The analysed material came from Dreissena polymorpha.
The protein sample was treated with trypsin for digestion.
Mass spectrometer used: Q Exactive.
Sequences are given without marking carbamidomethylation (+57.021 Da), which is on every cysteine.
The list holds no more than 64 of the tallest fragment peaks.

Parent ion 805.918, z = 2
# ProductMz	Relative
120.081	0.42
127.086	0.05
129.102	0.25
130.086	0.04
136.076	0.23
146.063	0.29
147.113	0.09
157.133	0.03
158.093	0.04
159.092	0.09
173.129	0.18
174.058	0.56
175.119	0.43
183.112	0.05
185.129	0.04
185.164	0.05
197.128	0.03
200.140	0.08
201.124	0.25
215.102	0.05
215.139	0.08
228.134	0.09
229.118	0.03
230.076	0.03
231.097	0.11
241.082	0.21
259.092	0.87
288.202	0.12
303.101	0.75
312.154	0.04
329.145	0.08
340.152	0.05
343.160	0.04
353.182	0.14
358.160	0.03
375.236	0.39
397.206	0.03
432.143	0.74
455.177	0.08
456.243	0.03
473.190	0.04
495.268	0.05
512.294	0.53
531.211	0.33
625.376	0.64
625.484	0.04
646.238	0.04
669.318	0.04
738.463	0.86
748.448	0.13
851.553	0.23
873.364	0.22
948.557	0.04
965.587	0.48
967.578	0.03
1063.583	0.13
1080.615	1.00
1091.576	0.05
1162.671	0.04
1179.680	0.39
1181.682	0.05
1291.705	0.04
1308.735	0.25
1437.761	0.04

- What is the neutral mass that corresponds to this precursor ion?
  A neutral mass of 1609.821 Da follows from (m/z − 1.00728) × 2.

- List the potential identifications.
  {"(ac)-MEEVDNIILHSLR": "99%"}

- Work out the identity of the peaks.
  175.119: y1
288.202: y2
375.236: y3
512.294: y4
625.376: y5
738.463: y6
851.553: y7
965.587: y8
1080.615: y9
1179.680: y10
1308.735: y11
1437.761: y12
174.058: b1
303.101: b2
432.143: b3
531.211: b4
646.238: b5
873.364: b7
158.093: y1-NH3
495.268: y4-NH3
948.557: y8-NH3
1063.583: y9-NH3
1291.705: y11-NH3
146.063: a1
173.129: int(SL-CO)
183.112: int(SL-H2O)
200.140: int(NI-CO)
201.124: int(SL)
215.102: int(VD)
228.134: int(NI)
229.118: int(EV)
230.076: int(DN)
231.097: int(EE-CO)
241.082: int(EE-H2O)
259.092: int(EE)
329.145: int(VDN)
340.152: int(EEV-H2O)
343.160: int(DNI)
358.160: int(EEV)
456.243: int(DNII)
473.190: int(EEVD)

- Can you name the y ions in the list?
  y1, y2, y3, y4, y5, y6, y7, y8, y9, y10, y11 and y12.